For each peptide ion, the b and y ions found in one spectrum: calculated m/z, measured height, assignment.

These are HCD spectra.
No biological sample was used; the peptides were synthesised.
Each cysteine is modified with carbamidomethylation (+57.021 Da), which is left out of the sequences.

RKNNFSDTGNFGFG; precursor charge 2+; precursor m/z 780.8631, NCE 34
223.108: 92 y2 | 280.129: 16 y3 | 285.203: 9 b2 |
399.246: 6 b3 | 427.198: 10 y4 | 431.712: 13 b7^2+ |
482.236: 6 b8^2+ | 510.746: 19 b9^2+ | 513.289: 16 b4 |
567.768: 76 b10^2+ | 641.302: 34 b11^2+ | 660.358: 28 b5 |
669.813: 24 b12^2+ | 747.390: 20 b6 | 862.417: 100 b7 |
963.464: 16 b8 | 1020.486: 33 b9 | 1134.529: 98 b10 |
1281.597: 16 b11 | 1338.619: 42 b12

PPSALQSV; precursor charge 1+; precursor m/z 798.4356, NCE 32
118.086: 3 y1 | 195.113: 7 b2 | 282.145: 36 b3 |
333.177: 8 y3 | 353.182: 89 b4 | 466.266: 100 b5 |
594.325: 63 b6 | 681.357: 28 b7 | 701.383: 43 y7

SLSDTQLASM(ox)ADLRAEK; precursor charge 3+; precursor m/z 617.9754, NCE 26
201.123: 18 b2 | 288.155: 2 b3 | 518.758: 2 y9^2+ |
554.277: 4 y10^2+ | 610.819: 5 y11^2+ | 616.378: 1 y5 |
674.848: 4 y12^2+ | 725.372: 9 y13^2+ | 782.885: 10 y14^2+ |
826.401: 100 y15^2+ | 882.943: 1 y16^2+ | 1036.509: 1 y9 |
1107.546: 1 y10